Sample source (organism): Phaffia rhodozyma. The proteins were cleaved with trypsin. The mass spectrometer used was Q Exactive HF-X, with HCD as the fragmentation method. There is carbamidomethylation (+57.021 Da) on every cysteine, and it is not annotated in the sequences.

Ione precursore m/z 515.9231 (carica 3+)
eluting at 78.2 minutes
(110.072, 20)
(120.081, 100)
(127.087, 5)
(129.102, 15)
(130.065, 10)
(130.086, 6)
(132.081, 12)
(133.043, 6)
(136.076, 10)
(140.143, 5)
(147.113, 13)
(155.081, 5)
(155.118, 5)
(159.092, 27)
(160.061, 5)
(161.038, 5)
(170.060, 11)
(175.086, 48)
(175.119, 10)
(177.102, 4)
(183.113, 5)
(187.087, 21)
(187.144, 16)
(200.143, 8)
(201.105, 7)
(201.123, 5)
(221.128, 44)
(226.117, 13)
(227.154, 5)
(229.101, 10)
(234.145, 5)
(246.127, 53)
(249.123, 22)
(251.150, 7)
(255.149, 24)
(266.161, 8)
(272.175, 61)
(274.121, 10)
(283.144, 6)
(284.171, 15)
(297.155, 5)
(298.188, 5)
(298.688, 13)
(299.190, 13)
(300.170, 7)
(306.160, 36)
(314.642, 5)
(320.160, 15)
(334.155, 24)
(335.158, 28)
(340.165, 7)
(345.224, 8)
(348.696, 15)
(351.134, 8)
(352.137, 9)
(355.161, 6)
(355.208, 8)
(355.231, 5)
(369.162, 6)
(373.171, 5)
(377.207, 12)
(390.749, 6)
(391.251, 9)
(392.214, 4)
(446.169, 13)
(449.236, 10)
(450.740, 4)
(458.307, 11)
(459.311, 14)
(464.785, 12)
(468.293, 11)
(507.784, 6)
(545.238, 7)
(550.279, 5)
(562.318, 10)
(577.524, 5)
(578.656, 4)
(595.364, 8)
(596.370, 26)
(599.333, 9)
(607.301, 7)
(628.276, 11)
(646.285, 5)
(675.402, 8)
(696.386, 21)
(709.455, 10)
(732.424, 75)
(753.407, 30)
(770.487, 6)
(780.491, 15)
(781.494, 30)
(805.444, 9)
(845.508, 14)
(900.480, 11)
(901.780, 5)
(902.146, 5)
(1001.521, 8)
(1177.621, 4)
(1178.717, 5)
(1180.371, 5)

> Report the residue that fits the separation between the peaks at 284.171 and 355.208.
The difference is 71.037, which corresponds to alanine (A), residue mass 71.037.

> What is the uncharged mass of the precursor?
With 1.00728 as the proton mass, (m/z − 1.00728) × 3 = 1544.747 Da.

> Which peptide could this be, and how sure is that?
CIGDVTFGPMLAHK [secure, 99%]

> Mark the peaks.
147.113 y1, 284.171 y2, 355.208 y3, 468.293 y4, 599.333 y5, 300.170 y5++, 696.386 y6, 348.696 y6++, 753.407 y7, 377.207 y7++, 900.480 y8, 450.740 y8++, 1001.521 y9, 274.121 b2, 446.169 b4, 545.238 b5, 646.285 b6, 129.102 y1-H2O, 130.086 y1-NH3, 266.161 y2-H2O, 628.276 b6-H2O, 133.043 a1, 246.127 a2, 373.171 GDVT internal, 550.279 PMLAH internal, 110.072 immonium H, 120.081 immonium F
Probable second peptide in the scan: WIGLLGSASK (2+), giving 234.145 y2, 392.214 y4, 449.236 y5, 562.318 y6, 675.402 y7, 732.424 y8, 845.508 y9